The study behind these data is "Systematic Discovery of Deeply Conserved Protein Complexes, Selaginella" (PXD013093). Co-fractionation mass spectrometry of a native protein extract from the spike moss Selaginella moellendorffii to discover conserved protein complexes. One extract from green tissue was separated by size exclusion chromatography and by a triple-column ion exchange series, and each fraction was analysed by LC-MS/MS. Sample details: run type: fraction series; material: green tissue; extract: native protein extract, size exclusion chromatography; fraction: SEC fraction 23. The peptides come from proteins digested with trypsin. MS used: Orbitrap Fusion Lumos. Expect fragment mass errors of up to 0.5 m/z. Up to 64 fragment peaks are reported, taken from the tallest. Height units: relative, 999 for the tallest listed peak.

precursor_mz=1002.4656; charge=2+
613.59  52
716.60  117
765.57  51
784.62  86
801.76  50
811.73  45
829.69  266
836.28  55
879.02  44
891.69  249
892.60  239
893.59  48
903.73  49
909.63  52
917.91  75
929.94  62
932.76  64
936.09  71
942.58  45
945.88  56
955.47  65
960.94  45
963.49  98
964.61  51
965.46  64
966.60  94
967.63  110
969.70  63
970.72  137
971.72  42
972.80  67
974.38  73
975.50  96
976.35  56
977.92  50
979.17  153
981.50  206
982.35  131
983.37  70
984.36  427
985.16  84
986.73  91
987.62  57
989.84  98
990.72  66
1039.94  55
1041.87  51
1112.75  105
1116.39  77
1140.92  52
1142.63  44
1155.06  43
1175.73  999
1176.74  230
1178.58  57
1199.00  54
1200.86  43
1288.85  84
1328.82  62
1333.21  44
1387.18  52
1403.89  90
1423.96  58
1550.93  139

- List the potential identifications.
  AVLAVM(+15.99)DIPDASEEEQDR
Estimated confidence: 99%

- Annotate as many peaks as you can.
  1175.73 is y10+, 829.69 is b8+, 892.60 is y7+, 1176.74 is y10+ isotope, 1550.93 is y13+, 716.60 is b7+, 1112.75 is b11+, 963.49 is y8+, 1403.89 is y12+, 1288.85 is y11+, 1328.82 is b13+, 964.61 is y8+ isotope, 1041.87 is b10+, 801.76 is a8+, 893.59 is y7+ isotope, 811.73 is b8-H2O+

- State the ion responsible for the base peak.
  You are looking at y10+ at m/z 1175.73, which corresponds to the last 10 residues (PDASEEEQDR), charge 1+.

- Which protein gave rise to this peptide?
  Deubiquitinating enzyme MINDY-3/4 conserved domain-containing protein (SELMODRAFT_163289, D8TEL7), residues 203 to 220 (not unique: other genes encoding it, 1).

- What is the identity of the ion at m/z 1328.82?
  The ion b13+ gives the peak at m/z 1328.82; it corresponds to the first 13 residues (AVLAVMDIPDASE), charge 1+.